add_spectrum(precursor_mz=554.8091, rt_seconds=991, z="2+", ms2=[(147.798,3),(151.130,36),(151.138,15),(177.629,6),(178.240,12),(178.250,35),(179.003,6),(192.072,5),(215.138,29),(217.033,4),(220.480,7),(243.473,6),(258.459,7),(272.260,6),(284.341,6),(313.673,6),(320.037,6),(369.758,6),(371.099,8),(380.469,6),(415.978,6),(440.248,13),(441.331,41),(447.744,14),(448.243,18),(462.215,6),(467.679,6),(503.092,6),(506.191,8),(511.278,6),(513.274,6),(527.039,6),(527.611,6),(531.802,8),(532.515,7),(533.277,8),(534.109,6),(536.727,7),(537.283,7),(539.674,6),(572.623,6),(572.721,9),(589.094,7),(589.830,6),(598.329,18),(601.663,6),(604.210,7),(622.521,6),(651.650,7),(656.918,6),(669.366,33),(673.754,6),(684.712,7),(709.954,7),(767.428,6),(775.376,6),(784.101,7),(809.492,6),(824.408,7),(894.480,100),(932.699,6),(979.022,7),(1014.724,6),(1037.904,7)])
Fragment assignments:
y2+: 215.14
y4+: 440.25
y5+: 511.28
y8+: 824.41
b5+: 598.33
b6+: 669.37
b8+: 894.48
b8++: 447.74
Candidates, best first: {"KRSPEAPQPV": "90%"}
Calculated mass: 1107.6037 Da
Precursor error: -0.0 ppm
Cleavages seen: 4 of 9
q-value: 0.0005
Protein: Hematopoietic lineage cell-specific protein (HCLS1, P14317)
Location: 273-282

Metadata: Organism: Homo sapiens. HLA class I immunoaffinity purification with pan-HLA antibody W6/32 from CD34-enriched progenitor cells; peptides separated on 25 cm PepMap nano-LC column, 90 min gradient, Orbitrap Fusion Lumos, data-dependent top-speed CID, m/z 400–650. Recorded for this sample: material: CD34-enriched hematopoietic progenitor cells from mobilized blood; clinical group: benign (no hematological malignancy); extract: HLA class I peptides (W6/32 immunoaffinity); method: nano-LC-MS/MS, Orbitrap Fusion Lumos, CID, positive. The peptides were not produced by a protease digestion step. Precursors were fragmented using CID.